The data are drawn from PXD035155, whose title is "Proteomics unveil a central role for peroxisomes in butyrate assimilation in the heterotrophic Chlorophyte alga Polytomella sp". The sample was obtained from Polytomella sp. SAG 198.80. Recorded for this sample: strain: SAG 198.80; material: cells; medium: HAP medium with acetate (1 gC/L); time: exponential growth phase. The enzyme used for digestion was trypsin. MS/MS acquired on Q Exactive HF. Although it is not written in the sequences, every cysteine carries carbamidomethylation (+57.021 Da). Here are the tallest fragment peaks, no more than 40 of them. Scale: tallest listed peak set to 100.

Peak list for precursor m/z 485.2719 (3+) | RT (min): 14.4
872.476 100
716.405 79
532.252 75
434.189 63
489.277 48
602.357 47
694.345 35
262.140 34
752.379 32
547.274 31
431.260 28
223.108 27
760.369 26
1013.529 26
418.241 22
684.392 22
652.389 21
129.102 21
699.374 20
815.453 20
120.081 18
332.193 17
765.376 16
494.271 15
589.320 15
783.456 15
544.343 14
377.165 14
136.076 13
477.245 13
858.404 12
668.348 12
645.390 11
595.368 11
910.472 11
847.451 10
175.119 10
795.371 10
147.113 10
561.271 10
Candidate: KIHDLSDTLVNAK (confidence 90%)
Elemental formula: C63H108N18O21
Calculated mass: 1452.7936 Da
Error: +0.2 ppm
Explained intensity: 15%
Cleavages seen: 7 of 12
Source protein: Heme oxygenase (PPAR00522_LOCUS3489, A0A7S0Y954)
Measured neutral mass: 1452.794 Da
Peak annotations: 147.113 y1 | 332.193 y3 | 431.260 y4 | 544.343 y5 | 645.390 y6 | 847.451 y8 | 494.271 b4 | 910.472 b8 | 129.102 y1-H2O | 477.245 b4-NH3